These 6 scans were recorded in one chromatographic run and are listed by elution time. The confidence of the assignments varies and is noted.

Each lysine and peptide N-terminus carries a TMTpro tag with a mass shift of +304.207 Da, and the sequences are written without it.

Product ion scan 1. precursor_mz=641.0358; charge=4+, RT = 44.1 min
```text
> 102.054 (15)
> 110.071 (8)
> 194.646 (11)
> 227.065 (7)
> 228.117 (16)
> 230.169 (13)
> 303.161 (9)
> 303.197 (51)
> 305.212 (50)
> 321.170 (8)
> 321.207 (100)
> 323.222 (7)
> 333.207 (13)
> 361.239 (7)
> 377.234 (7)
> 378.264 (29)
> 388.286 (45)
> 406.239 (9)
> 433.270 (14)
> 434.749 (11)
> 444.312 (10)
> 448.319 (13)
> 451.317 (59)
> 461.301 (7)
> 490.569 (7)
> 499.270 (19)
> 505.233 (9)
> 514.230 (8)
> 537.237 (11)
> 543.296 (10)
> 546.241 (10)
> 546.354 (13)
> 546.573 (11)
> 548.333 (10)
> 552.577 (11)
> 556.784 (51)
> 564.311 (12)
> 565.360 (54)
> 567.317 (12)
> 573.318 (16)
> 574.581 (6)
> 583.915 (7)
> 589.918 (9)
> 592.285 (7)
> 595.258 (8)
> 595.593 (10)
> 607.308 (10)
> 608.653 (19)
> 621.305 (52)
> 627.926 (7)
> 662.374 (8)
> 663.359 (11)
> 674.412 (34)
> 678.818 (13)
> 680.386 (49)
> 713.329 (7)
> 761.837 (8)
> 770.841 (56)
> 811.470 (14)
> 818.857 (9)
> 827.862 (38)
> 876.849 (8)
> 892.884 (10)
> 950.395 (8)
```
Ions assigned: 102.054 = imm(E) | 110.071 = imm(H) | 305.212 = intact tag | 406.239 = b_4++ | 433.270 = b_1 | 434.749 = b_5++ | 451.317 = y_1 | 499.270 = b_6++ | 546.354 = b_2 | 548.333 = y_2-NH3 | 556.784 = b_7++ | 565.360 = y_2 | 621.305 = b_8++ | 662.374 = y_3-H2O | 663.359 = y_3-NH3 | 674.412 = b_3 | 678.818 = b_9++ | 680.386 = y_3 | 713.329 = b_10-H3PO4++ | 770.841 = b_11-H3PO4++ | 811.470 = b_4 | 827.862 = b_12-H3PO4++ | 876.849 = b_12++
Peptide candidates:
#1 QLQHGEDEDS(ph)DNEDNK: secure, 99%

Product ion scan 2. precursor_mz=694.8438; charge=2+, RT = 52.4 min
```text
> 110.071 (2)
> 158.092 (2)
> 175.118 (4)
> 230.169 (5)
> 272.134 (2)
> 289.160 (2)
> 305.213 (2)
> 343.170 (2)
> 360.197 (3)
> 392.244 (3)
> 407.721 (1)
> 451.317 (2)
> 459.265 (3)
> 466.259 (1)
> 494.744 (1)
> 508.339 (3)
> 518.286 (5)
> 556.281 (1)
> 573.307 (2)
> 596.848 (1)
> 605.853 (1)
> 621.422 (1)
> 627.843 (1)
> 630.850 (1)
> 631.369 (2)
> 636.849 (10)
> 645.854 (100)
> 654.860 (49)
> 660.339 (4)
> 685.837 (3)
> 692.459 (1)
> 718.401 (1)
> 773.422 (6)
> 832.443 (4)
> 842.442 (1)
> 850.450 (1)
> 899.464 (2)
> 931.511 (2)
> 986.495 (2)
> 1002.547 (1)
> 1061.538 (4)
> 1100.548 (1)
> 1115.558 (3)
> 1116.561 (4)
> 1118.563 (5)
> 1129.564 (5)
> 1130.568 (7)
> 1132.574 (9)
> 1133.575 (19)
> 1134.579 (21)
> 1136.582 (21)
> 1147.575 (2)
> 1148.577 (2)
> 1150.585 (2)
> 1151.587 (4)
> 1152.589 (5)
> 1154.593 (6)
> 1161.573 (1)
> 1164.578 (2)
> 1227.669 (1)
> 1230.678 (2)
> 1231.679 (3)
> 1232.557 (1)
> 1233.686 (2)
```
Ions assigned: 158.092 = y_1-NH3 | 175.118 = y_1 | 272.134 = y_3-NH3 | 289.160 = y_3 | 305.213 = intact tag | 343.170 = y_4-NH3 | 360.197 = y_4 | 392.244 = b_1 | 459.265 = y_5 | 518.286 = b_3-H3PO4 | 556.281 = y_6-NH3 | 573.307 = y_6 | 631.369 = b_4-H3PO4 | 645.854 = parent-H3PO4++ | 660.339 = y_7 | 685.837 = parent-H2O++ | 718.401 = b_5-H3PO4 | 773.422 = y_8 | 832.443 = b_6-H3PO4 | 842.442 = y_9-H3PO4 | 899.464 = y_10-H3PO4 | 931.511 = b_7-H3PO4 | 1002.547 = b_8-H3PO4
Peptide candidates:
#1 SGS(ph)LSNVAGGR: secure, 98%

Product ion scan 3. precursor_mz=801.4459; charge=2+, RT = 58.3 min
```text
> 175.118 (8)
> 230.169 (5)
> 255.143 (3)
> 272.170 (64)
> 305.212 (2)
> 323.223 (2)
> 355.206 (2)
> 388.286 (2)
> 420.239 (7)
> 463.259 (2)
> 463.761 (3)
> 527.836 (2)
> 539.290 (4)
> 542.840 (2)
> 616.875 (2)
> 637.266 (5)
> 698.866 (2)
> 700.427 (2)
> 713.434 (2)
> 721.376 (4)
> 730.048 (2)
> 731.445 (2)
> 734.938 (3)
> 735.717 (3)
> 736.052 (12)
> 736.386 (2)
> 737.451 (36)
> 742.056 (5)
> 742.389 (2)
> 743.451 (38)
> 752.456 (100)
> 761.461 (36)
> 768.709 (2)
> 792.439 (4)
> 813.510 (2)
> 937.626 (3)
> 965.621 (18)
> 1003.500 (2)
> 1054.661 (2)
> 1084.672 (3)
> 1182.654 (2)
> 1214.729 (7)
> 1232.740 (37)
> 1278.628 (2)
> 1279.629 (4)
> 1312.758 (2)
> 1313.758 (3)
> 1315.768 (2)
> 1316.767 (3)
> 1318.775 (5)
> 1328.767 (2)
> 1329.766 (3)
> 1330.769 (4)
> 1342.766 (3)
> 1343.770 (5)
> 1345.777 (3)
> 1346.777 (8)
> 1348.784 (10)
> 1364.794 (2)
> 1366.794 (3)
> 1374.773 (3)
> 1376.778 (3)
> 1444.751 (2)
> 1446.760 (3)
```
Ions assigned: 175.118 = y_1 | 255.143 = y_2-NH3 | 272.170 = y_2 | 305.212 = intact tag | 355.206 = y_3-H3PO4 | 420.239 = b_1 | 539.290 = y_5-H3PO4 | 542.840 = y_7-H3PO4++ | 616.875 = b_6-H3PO4++ | 637.266 = y_5 | 752.456 = parent-H3PO4++ | 792.439 = parent-H2O++ | 937.626 = a_3 | 965.621 = b_3 | 1084.672 = y_7-H3PO4 | 1182.654 = y_7 | 1232.740 = b_6-H3PO4
Peptide candidates:
#1 DLKPST(ph)PR: secure, 98%

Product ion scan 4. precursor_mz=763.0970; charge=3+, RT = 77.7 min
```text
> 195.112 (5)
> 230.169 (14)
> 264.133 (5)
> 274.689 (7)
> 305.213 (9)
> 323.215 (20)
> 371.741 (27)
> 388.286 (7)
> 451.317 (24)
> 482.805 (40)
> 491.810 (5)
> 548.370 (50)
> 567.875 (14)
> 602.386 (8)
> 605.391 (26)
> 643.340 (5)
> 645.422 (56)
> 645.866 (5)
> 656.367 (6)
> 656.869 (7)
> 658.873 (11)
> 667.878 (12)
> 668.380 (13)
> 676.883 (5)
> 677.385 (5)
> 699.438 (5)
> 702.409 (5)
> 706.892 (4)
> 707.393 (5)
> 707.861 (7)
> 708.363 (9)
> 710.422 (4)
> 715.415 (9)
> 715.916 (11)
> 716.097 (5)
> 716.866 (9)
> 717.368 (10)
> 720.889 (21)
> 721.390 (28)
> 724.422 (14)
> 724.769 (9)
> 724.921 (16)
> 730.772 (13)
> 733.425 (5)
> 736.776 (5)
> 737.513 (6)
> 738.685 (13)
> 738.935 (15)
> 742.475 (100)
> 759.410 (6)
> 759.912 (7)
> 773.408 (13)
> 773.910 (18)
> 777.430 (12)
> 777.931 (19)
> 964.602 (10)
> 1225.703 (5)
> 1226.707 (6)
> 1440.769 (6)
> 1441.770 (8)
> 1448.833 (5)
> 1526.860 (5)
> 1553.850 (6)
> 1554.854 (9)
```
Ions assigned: 195.112 = int PP | 274.689 = y_2++ | 305.213 = intact tag | 323.215 = y_3++ | 371.741 = y_4++ | 451.317 = y_1 | 482.805 = b_4-H3PO4++ | 548.370 = y_2 | 643.340 = b_7-H2O++ | 645.422 = y_3 | 667.878 = b_8-H3PO4++ | 668.380 = b_8-H3PO4++ iso1 | 707.861 = b_8-H2O++ | 708.363 = b_8-H2O++ iso1 | 716.866 = b_8++ | 717.368 = b_8++ iso1 | 724.422 = b_9-H3PO4++ | 724.921 = b_9-H3PO4++ iso1 | 737.513 = b_1 | 742.475 = y_4 | 773.408 = b_9++ | 773.910 = b_9++ iso1 | 964.602 = b_4-H3PO4 | 1225.703 = y_9 | 1226.707 = y_9 iso1
Peptide candidates:
#1 KGTS(ph)PGSELPPPK: probable, 90%
#2 KGT(ph)SPGSELPPPK: outside chance, 5%

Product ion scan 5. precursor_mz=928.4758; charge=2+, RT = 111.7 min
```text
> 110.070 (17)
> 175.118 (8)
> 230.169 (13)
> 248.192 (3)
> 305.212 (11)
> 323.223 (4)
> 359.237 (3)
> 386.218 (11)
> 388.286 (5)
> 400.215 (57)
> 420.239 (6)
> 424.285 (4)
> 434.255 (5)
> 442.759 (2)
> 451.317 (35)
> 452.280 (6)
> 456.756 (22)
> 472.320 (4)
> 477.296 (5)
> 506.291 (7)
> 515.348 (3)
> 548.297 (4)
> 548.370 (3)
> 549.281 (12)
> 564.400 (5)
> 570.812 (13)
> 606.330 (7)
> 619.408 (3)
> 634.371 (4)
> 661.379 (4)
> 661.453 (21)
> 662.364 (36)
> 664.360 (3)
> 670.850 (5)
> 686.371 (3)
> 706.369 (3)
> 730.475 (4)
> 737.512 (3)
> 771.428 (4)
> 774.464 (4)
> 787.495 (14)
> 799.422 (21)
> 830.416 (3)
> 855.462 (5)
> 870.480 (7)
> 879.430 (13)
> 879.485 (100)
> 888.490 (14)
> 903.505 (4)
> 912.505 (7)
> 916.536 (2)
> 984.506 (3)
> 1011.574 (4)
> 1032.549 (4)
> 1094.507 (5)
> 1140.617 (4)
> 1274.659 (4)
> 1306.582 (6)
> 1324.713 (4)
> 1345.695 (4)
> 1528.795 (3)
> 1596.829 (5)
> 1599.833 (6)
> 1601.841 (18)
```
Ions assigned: 175.118 = y_1 | 305.212 = intact tag | 359.237 = y_3 | 434.255 = b_1 | 472.320 = y_4 | 548.297 = b_2 | 661.379 = b_3 | 774.464 = b_4 | 855.462 = y_8-H3PO4 | 879.485 = parent-H3PO4++ | 903.505 = b_5 | 984.506 = y_9-H3PO4 | 1032.549 = b_6 | 1324.713 = y_12-H3PO4
Peptide candidates:
#1 ENLLEEQGS(ph)IALR: probable, 95%

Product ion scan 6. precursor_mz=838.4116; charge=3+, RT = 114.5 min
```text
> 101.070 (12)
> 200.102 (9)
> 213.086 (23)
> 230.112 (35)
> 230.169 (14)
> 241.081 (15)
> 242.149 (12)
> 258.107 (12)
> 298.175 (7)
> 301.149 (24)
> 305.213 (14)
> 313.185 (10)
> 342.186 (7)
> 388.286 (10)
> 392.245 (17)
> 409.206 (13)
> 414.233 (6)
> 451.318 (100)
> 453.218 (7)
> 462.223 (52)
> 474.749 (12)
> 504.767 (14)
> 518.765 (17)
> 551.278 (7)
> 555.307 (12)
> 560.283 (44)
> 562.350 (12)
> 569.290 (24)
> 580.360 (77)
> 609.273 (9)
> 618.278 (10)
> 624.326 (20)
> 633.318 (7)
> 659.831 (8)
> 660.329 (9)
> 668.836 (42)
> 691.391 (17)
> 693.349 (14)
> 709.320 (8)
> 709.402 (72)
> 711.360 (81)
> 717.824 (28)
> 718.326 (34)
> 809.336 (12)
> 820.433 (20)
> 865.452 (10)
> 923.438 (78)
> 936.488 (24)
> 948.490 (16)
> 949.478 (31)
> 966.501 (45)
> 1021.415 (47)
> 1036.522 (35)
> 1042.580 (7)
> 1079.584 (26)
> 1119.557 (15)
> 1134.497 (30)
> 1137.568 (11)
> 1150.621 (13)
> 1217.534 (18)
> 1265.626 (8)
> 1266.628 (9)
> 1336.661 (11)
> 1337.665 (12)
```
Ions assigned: 101.070 = imm(Q) | 200.102 = int QA | 213.086 = int PD | 230.112 = int TQ | 242.149 = int LQ | 258.107 = int QE | 301.149 = int TQA | 305.213 = intact tag | 313.185 = int QAL | 392.245 = b_1 | 414.233 = int ITQA | 451.318 = y_1 | 474.749 = y_5-H2O++ | 555.307 = b_2 | 562.350 = y_2-H2O | 580.360 = y_2 | 624.326 = b_3-H2O | 691.391 = y_3-H2O | 709.402 = y_3 | 711.360 = b_4-H3PO4 | 809.336 = b_4 | 820.433 = y_4-H2O | 923.438 = b_6-H3PO4 | 948.490 = y_5-H2O | 949.478 = y_5-NH3 | 966.501 = y_5 | 1021.415 = b_6 | 1036.522 = b_7-H3PO4 | 1079.584 = y_6 | 1134.497 = b_7 | 1137.568 = b_8-H3PO4 | 1150.621 = y_7 | 1217.534 = b_8-H2O | 1265.626 = b_9-H3PO4 | 1266.628 = b_9-H3PO4 iso1 | 1336.661 = b_10-H3PO4 | 1337.665 = b_10-H3PO4 iso1
Peptide candidates:
#1 SYSS(ph)PDITQALQEEEK: outside chance, 35%
#2 SYS(ph)SPDITQALQEEEK: outside chance, 30%
#3 SYS(ph)SPDITQAIQEEEK: outside chance, 30%

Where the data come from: Phosphoproteomics runs (pSer/pThr/pTyr) of TMT-labelled multiplexed samples, acquired in several TMT batches, each fractionated before LC-MS. TMT-labelled peptides enriched for phosphopeptides (pS/pT/pY), fractionated, analysed by LC-MS with a 180 min gradient. Experimental condition: fraction: 5. The proteins underwent trypsin digestion. MS2 fragmentation method: HCD.